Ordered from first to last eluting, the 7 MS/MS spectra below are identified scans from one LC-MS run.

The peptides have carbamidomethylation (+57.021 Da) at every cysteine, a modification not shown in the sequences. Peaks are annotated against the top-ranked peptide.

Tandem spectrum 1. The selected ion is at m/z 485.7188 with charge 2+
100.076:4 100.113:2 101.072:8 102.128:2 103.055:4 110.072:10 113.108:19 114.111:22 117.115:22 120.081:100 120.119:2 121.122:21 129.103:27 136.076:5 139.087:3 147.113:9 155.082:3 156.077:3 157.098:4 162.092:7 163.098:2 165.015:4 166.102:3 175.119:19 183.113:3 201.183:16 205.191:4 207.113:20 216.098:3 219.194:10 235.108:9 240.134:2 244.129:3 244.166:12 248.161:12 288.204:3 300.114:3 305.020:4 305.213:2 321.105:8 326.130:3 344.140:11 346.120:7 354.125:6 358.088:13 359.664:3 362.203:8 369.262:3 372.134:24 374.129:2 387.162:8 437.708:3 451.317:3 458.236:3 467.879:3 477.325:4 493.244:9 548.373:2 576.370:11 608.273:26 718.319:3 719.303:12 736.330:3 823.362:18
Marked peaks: 101.072 (imm Q); 120.081 (imm F); 129.103 (y(1)-H2O); 147.113 (y(1)); 207.113 (a(2)); 235.108 (b(2)); 248.161 (y(2)); 359.664 (y(6)-H2O++); 362.203 (y(3)); 493.244 (y(4)); 608.273 (y(5)); 718.319 (y(6)-H2O); 719.303 (y(6)-NH3); 736.330 (y(6)); 823.362 (y(7))
Putative peptide: FSQN(+0.98)MNTK (99%)
Taxon: Homo sapiens

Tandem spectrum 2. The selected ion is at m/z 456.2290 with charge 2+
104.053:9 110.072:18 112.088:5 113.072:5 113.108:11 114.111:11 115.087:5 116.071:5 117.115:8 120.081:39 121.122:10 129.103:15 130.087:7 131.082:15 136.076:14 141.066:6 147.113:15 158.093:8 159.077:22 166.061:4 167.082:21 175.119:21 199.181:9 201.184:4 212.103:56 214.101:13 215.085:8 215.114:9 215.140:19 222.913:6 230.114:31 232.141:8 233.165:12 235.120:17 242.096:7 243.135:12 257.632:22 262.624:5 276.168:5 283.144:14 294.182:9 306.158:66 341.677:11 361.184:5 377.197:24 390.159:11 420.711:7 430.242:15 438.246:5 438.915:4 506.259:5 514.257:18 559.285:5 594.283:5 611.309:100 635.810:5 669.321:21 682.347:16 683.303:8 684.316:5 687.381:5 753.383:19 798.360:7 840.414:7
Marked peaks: 104.053 (imm M); 110.072 (imm H); 112.088 (imm R-NH3); 131.082 (a(2)); 141.066 (b(2)-H2O); 158.093 (y(1)-NH3); 159.077 (b(2)); 175.119 (y(1)); 212.103 (b(3)-H2O); 230.114 (b(3)); 235.120 (internal PH); 257.632 (y(4)++); 283.144 (b(4)-H2O); 306.158 (y(2)); 341.677 (y(6)++); 377.197 (y(3)); 420.711 (y(8)++); 514.257 (y(4)); 594.283 (y(5)-NH3); 611.309 (y(5)); 682.347 (y(6)); 753.383 (y(7)); 840.414 (y(8))
Putative peptide: ASAAPHAMR (99%)
Taxon: Homo sapiens

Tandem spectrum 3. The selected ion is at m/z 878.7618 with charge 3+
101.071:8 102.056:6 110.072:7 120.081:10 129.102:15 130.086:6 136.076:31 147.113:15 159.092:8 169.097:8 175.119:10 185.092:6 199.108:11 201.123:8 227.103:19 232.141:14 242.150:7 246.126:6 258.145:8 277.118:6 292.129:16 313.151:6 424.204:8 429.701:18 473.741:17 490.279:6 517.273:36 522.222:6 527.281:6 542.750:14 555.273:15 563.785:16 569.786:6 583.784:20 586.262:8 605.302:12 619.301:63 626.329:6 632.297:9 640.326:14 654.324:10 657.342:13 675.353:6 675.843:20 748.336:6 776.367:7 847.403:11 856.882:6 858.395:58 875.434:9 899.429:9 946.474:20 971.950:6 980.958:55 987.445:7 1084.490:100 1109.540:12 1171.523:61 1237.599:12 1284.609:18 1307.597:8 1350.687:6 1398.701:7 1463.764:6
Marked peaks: 101.071 (imm Q); 102.056 (imm E); 110.072 (imm H); 136.076 (imm Y); 169.097 (b(2)); 175.119 (y(1)); 185.092 (internal SP); 199.108 (internal PE-CO); 201.123 (internal LS); 227.103 (internal PE); 232.141 (y(2)); 242.150 (internal QL); 292.129 (internal YQ); 313.151 (b(4)); 424.204 (b(9)++); 429.701 (y(8)++); 473.741 (b(10)++); 517.273 (y(5)); 542.750 (y(10)++); 555.273 (b(11)++); 586.262 (y(11)++); 619.301 (b(12)++); 632.297 (y(6)); 675.843 (b(13)++); 748.336 (b(8)); 847.403 (b(9)); 858.395 (y(8)); 946.474 (b(10)); 987.445 (y(9)); 1084.490 (y(10)); 1109.540 (b(11)); 1171.523 (y(11)); 1237.599 (b(12)); 1284.609 (y(12)); 1350.687 (b(13)); 1463.764 (b(14))
Putative peptide: APGSPNSHVVYQLLSPEPEDGVEGR (99%)
Taxon: Homo sapiens

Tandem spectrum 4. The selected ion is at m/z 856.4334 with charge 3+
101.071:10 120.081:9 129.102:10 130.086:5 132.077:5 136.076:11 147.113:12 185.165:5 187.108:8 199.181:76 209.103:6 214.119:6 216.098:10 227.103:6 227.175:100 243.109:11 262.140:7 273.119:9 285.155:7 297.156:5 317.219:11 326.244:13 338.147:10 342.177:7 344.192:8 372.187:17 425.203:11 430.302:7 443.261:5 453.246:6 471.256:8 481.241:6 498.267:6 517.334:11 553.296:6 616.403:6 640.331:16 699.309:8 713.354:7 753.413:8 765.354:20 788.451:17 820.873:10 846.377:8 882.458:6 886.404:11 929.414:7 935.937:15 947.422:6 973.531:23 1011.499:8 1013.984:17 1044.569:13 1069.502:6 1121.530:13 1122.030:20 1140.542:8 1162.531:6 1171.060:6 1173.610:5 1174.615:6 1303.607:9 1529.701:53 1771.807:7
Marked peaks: 101.071 (imm Q); 129.102 (y(1)-H2O); 130.086 (y(1)-NH3); 136.076 (imm Y); 147.113 (y(1)); 187.108 (internal VS); 199.181 (a(2)); 214.119 (internal VN); 216.098 (internal SQ); 227.103 (internal PE); 227.175 (b(2)); 243.109 (internal NQ); 262.140 (y(2)); 273.119 (internal SQG); 285.155 (internal QGV); 326.244 (b(3)); 342.177 (internal VNQ); 372.187 (internal VSQG); 425.203 (y(3)); 553.296 (y(4)); 640.331 (y(5)); 753.413 (y(6)); 765.354 (y(12)++); 820.873 (y(13)-NH3++); 882.458 (y(7)); 886.404 (y(14)++); 935.937 (y(15)++); 1011.499 (y(8)); 1013.984 (y(17)++); 1069.502 (y(18)-NH3++); 1121.530 (y(19)++); 1122.030 (y(19)++ isotope); 1140.542 (y(9)); 1171.060 (y(20)++); 1303.607 (y(10)); 1529.701 (y(12)); 1771.807 (y(14))
Putative peptide: LLVSQGVVNQPEYEEEISKYDK (99%)
Taxon: Homo sapiens

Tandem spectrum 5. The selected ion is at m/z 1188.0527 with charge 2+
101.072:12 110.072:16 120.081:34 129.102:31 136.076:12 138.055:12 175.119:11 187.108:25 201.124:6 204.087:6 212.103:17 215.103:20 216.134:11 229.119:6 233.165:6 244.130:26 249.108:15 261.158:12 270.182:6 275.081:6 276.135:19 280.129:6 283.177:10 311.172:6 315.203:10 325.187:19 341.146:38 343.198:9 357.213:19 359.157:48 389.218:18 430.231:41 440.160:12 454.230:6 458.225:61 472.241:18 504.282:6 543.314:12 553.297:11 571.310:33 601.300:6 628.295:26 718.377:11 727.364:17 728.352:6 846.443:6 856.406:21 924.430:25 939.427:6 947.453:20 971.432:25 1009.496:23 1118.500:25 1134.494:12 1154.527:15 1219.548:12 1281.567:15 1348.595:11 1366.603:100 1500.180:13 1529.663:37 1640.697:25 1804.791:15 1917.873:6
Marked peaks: 101.072 (imm Q); 120.081 (imm F); 136.076 (imm Y); 187.108 (a(2)); 201.124 (internal VE-CO); 215.103 (b(2)); 229.119 (internal VE); 233.165 (internal LF-CO); 244.130 (internal VSG); 249.108 (y(2)); 261.158 (internal LF); 270.182 (internal GVL); 276.135 (internal FQ); 341.146 (b(4)-H2O); 343.198 (internal VSGV); 357.213 (internal KVE); 359.157 (b(4)); 389.218 (internal LFQ); 430.231 (a(5)); 458.225 (b(5)); 472.241 (internal KVED); 543.314 (a(6)); 553.297 (b(6)-H2O); 571.310 (b(6)); 628.295 (internal PDTEGK); 718.377 (b(7)); 846.443 (b(8)); 924.430 (y(8)); 1009.496 (b(9)); 1154.527 (y(10)); 1348.595 (y(12)-H2O); 1366.603 (y(12)); 1529.663 (y(13)); 1640.697 (y(14)-NH3); 1804.791 (y(15)); 1917.873 (y(16))
Putative peptide: DVSGVLFQYPDTEGKVEDFTE (99%)
Taxon: Homo sapiens

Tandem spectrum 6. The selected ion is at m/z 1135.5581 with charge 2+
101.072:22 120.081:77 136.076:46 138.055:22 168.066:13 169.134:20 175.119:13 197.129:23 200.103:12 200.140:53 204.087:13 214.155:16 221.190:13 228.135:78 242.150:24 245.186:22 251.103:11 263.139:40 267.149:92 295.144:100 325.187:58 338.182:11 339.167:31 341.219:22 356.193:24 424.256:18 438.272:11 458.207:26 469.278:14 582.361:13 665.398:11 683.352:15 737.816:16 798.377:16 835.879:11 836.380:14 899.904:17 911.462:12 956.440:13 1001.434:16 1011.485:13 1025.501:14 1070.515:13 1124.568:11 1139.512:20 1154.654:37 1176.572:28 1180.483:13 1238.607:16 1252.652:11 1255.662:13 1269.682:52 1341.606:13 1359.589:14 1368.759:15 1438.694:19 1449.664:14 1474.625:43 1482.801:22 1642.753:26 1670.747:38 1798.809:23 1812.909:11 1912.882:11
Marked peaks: 101.072 (imm Q); 120.081 (imm F); 136.076 (imm Y); 169.134 (internal PV-CO); 197.129 (internal PV); 200.140 (internal VQ-CO); 214.155 (internal QL-CO); 228.135 (internal VQ); 242.150 (internal QL); 245.186 (y(2)); 251.103 (internal YS); 267.149 (a(2)); 295.144 (b(2)); 325.187 (internal PVQ); 341.219 (y(3)-H2O); 356.193 (internal QLN); 438.272 (internal PVQL); 458.207 (b(3)); 469.278 (internal QLNL); 665.398 (internal PVQLNL); 737.816 (b(12)++); 835.879 (b(14)++); 836.380 (b(14)++ isotope); 899.904 (b(15)++); 956.440 (b(16)++); 1001.434 (b(8)); 1154.654 (y(10)); 1252.652 (y(11)-NH3); 1269.682 (y(11)); 1359.589 (b(11)); 1368.759 (y(12)); 1474.625 (b(12)); 1482.801 (y(13)); 1642.753 (a(14)); 1670.747 (b(14)); 1798.809 (b(15)); 1812.909 (y(16))
Putative peptide: FFYSDQNVDSRDPVQLNLL (99%)

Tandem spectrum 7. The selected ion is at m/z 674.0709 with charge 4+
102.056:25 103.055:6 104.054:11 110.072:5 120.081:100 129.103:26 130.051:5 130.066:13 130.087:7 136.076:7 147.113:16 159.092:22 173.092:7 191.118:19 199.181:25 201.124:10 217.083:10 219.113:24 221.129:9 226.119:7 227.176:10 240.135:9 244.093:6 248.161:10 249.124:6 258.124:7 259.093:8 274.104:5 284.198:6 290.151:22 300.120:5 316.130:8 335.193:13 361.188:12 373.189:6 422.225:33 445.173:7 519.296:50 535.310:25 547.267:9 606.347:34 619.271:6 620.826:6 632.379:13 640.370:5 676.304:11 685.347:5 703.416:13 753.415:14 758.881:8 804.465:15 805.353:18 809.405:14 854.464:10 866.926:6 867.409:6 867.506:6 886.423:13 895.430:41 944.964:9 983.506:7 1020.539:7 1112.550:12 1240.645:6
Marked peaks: 102.056 (imm E); 120.081 (imm F); 129.103 (y(1)-H2O); 130.087 (y(1)-NH3); 147.113 (y(1)); 191.118 (a(2)); 201.124 (internal LS); 217.083 (internal DT); 219.113 (b(2)); 221.129 (internal TF-CO); 248.161 (y(2)); 249.124 (internal TF); 258.124 (internal AW); 259.093 (internal EE); 274.104 (internal GDT); 290.151 (b(3)); 316.130 (internal WE); 335.193 (y(3)); 361.188 (b(4)); 422.225 (y(4)); 445.173 (internal WEE); 535.310 (y(5)); 547.267 (b(5)); 606.347 (y(6)); 620.826 (y(11)++); 676.304 (b(6)); 685.347 (y(12)++); 753.415 (y(7)); 758.881 (y(13)++); 805.353 (b(7)); 809.405 (y(14)++); 854.464 (y(8)); 866.926 (y(15)++); 895.430 (y(16)++); 944.964 (y(17)++); 983.506 (y(9)); 1112.550 (y(10)); 1240.645 (y(11))
Putative peptide: FAAAWEEVGDTFEKEETFALSSTK (99%)
Taxon: Homo sapiens

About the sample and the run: Sampled organism(s): Homo sapiens. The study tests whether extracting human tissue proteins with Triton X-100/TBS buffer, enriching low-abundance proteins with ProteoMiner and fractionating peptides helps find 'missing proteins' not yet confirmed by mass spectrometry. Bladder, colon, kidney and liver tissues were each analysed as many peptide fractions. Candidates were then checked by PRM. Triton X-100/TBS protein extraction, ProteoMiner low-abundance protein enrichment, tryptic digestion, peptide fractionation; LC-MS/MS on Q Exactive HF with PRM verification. The sample: material: kidney tissue; method: LC-MS/MS, Q Exactive HF. Acquired with HCD fragmentation.